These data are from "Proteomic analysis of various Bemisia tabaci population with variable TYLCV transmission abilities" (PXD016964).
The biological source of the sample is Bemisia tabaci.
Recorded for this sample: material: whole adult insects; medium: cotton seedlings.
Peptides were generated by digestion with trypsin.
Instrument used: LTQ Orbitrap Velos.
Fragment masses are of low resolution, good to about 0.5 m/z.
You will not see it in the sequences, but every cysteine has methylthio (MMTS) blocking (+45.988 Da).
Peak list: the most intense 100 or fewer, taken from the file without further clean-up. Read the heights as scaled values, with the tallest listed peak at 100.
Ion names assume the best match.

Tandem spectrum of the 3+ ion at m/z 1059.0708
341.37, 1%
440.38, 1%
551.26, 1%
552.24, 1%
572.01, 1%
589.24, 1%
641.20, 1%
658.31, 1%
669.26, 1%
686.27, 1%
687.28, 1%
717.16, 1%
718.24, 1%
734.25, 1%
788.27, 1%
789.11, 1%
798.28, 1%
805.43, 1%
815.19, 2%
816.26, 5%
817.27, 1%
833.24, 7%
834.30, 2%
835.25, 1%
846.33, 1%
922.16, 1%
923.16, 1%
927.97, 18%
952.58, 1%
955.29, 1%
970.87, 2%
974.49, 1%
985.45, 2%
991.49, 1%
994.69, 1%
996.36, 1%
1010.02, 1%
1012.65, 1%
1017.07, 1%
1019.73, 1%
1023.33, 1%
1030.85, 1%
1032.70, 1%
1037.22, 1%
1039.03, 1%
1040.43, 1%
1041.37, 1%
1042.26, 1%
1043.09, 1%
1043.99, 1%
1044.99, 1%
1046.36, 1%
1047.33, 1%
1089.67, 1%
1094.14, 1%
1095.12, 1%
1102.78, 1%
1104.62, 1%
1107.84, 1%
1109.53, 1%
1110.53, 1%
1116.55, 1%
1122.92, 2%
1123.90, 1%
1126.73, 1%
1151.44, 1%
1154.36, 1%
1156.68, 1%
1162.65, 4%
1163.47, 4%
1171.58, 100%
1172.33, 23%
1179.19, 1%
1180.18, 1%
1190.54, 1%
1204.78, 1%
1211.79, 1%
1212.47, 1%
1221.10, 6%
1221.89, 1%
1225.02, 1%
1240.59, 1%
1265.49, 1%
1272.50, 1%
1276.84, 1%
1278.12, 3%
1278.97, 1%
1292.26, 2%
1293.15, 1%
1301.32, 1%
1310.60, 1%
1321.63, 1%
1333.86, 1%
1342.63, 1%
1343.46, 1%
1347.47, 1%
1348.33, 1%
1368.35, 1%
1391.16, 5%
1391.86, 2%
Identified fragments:
1171.58  y19++
1221.10  y20++ +V
1278.12  y21++ +N
1391.16  y23++ +PE
927.97  y23+++
833.24  b7+
1162.65  y19-H2O++
816.26  b7-NH3+
817.27  b7-NH3+ isotope
834.30  b7+ isotope
Candidates, best first:
#1 CDEPENVPGCENWFDEEDKSQNQNQK picked at isotope +1 65%
#2 CDEPEN(deam)VPGCENWFDEEDKSQNQNQK 15%
The extra dalton could be deamidation or an isotope peak.
Precursor neutral mass: 3174.191 Da (M+1 peak)